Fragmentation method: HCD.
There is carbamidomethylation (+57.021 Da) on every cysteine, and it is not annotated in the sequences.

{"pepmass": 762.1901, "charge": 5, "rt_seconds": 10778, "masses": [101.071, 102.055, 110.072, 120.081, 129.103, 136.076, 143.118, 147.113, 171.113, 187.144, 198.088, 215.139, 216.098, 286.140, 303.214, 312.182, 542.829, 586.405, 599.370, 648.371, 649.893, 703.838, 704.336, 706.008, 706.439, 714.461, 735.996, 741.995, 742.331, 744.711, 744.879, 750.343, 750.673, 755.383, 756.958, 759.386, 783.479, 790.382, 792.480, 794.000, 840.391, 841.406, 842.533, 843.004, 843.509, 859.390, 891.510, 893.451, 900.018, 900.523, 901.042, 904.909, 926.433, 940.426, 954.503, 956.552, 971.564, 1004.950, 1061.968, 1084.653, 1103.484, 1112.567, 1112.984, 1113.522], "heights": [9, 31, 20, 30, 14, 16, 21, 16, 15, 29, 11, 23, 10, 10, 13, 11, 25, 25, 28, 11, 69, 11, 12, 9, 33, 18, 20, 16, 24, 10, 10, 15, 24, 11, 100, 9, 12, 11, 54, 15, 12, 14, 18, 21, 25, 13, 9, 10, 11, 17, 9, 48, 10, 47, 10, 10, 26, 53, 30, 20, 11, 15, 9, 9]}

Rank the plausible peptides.
1. [+42.0106]-RLCQPEGIHICDGTEAENTATLTLLEQQGLIRK	firm, 99%

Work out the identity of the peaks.
147.113 (y1) | 303.214 (y2) | 586.405 (y5) | 714.461 (y6) | 842.533 (y7) | 971.564 (y8) | 1084.653 (y9) | 542.829 (y9^2) | 599.370 (y10^2) | 649.893 (y11^2) | 706.439 (y12^2) | 756.958 (y13^2) | 792.480 (y14^2) | 843.004 (y15^2) | 900.018 (y16^2) | 1112.567 (y30^3) | 703.838 (b11^2) | 840.391 (b14^2) | 904.909 (b15^2) | 940.426 (b16^2) | 1004.950 (b17^2) | 1061.968 (b18^2) | 741.995 (b19^3) | 129.103 (y1-H2O) | 783.479 (y14-H2O^2) | 891.510 (y16-NH3^2) | 1103.484 (b19-H2O^2) | 143.118 (internal-GI-CO) | 171.113 (internal-GI) | 187.144 (internal-TL-CO) | 198.088 (internal-NT-H2O) | 215.139 (internal-TL) | 216.098 (internal-NT) | 101.071 (Q immonium) | 102.055 (E immonium) | 110.072 (H immonium) | 704.336 (b11^2+i) | 742.331 (b19^3+i) | 843.509 (y15^2+i) | 900.523 (y16^2+i)

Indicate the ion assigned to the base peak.
Identity of m/z 756.958: y13^2 - the last 13 residues (TLTLLEQQGLIRK), charge 2+.

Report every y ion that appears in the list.
y1, y2, y5, y6, y7, y8, y9, y10, y11, y12, y13, y14, y15, y16 and y30.

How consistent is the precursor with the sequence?
That is an error of +1.3 ppm, since the calculated m/z is 762.1891.